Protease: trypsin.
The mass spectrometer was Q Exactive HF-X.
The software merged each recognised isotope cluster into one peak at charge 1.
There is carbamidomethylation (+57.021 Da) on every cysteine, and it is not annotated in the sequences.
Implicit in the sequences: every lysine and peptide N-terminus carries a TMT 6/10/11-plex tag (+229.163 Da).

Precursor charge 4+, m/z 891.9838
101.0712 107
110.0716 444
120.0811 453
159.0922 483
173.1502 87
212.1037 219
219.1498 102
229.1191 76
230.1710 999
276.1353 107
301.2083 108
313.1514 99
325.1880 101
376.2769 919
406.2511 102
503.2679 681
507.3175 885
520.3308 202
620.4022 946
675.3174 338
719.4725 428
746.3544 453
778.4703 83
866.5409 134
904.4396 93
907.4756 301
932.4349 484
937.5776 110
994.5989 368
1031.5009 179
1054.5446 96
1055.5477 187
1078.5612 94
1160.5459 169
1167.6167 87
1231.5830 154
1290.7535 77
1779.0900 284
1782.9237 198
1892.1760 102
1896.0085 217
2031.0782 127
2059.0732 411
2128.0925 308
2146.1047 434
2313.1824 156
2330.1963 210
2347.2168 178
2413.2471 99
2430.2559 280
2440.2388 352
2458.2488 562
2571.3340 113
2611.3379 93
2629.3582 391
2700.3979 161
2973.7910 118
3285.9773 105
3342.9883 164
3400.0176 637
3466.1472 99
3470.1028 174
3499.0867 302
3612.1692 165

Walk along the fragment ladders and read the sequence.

Precursor neutral mass is 3563.906 Da (m/z 891.9838, charge state 4+).

The y ions, taken from the C-terminus, build up from water plus a proton (19.018):
y1 376.2769: +357.2591 = K(+229.16)
y2 507.3175: +131.0406 = M
y3 620.4022: +113.0847 = L/I
y4 719.4725: +99.0703 = V
y5 866.5409: +147.0684 = F
y6 937.5776: +71.0367 = A
y7 994.5989: +57.0213 = G
From the final y ion to the full peptide (MH+): 2570.31 = a stretch that the mass alone does not identify

The b series goes from the N-terminus, and its starting value is a proton (1.007):
b1 301.2083: +300.2010 = A with the terminal +229.16
b3 503.2679: +202.0596 = perhaps A + M, or D + S (order unknown)
b5 675.3174: +172.0495 = perhaps D + G (order unknown)
b6 746.3544: +71.0370 = A
b7 932.4349: +186.0805 = W
b8 1031.5009: +99.0660 = V
b9 1160.5459: +129.0450 = E
b10 1231.5830: +71.0371 = A
b ion 1782.9237: +551.3407 = a stretch that the mass alone does not identify
b ion 1896.0085: +113.0848 = L/I
b ion 2059.0732: +163.0647 = Y
b ion 2146.1047: +87.0315 = S
b ion 2330.1963: +184.0916 = perhaps P + S (order unknown)
b ion 2458.2488: +128.0525 = Q
b ion 2571.3340: +113.0852 = L/I

From these steps alone: A<gap 202.0596><gap 172.0495>AWVEA<gap 551.3407>LYS<gap 184.0916>QLGAFVLMK. Leu and Ile weigh the same, so both are written L.

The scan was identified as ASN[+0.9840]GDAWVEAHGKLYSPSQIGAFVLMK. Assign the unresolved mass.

202.0596 = SN[+0.9840] (calculated 202.059)
172.0495 = GD (calculated 172.048)
551.3407 = HGK[+229.1629] (calculated 551.338)
184.0916 = PS (calculated 184.085)
Peptide mass: 3563.906 Da (calculated).

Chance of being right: 98%
Fragment assignments:
101.0712  Imm-Q
110.0716  Imm-H
120.0811  Imm-F
159.0922  Imm-W
229.1191  int. VE
230.1710  tag ion
276.1353  int. GAF
301.2083  b1
313.1514  int. PSQ
376.2769  y1
503.2679  b3
507.3175  y2
620.4022  y3
675.3174  b5
719.4725  y4
746.3544  b6
866.5409  y5
904.4396  a7
932.4349  b7
937.5776  y6
994.5989  y7
1031.5009  b8
1160.5459  b9
1231.5830  b10
1782.9237  b13
1896.0085  b14
2031.0782  a15
2059.0732  b15
2128.0925  b16-H2O
2146.1047  b16
2313.1824  b18-NH3
2330.1963  b18
2430.2559  a19
2440.2388  b19-H2O
2458.2488  b19
2571.3340  b20
2611.3379  b21-NH3